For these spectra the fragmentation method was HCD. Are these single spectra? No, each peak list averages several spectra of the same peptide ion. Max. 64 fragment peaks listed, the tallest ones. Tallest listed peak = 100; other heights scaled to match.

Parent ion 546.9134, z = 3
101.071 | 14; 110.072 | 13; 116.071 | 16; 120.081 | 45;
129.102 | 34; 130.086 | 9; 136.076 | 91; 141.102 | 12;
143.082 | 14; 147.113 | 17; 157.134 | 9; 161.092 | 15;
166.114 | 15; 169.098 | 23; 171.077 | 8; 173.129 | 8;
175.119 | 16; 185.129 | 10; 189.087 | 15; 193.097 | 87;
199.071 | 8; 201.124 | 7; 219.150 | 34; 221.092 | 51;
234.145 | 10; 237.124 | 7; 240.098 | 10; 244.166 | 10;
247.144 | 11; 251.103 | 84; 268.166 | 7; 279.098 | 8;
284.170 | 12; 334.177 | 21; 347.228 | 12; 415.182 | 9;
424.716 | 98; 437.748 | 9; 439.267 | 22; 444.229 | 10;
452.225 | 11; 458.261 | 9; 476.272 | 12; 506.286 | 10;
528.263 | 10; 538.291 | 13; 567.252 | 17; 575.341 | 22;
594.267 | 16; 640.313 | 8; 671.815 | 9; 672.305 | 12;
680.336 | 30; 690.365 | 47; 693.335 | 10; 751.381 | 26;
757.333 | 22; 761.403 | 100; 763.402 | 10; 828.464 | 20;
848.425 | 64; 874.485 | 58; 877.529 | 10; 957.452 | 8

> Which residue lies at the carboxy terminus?
Lysine, K.

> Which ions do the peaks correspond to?
101.07 [immonium Q]; 110.07 [immonium H]; 120.08 [immonium F]; 129.10 [y1-H2O]; 130.09 [y1-NH3]; 136.08 [immonium Y]; 147.11 [y1]; 251.10 [a2]; 279.10 [b2]; 284.17 [y2]; 567.25 [internal YQQF]; 594.27 [y4]; 671.82 [y10-H2O++]; 672.31 [y10-NH3++]; 693.34 [y5-CH4SO]; 757.33 [y5]; 957.45 [y7]

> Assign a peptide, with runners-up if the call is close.
DYQQFSLYYM[+15.9949]HK - 0.99

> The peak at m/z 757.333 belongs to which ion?
Assignment for m/z 757.333: y5, i.e. the last 5 residues (YYMHK), charge 1+.

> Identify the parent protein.
Uroporphyrinogen decarboxylase (hemE, P29680), residues 218 to 229.

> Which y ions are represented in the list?
y1, y2, y4, y5 and y7.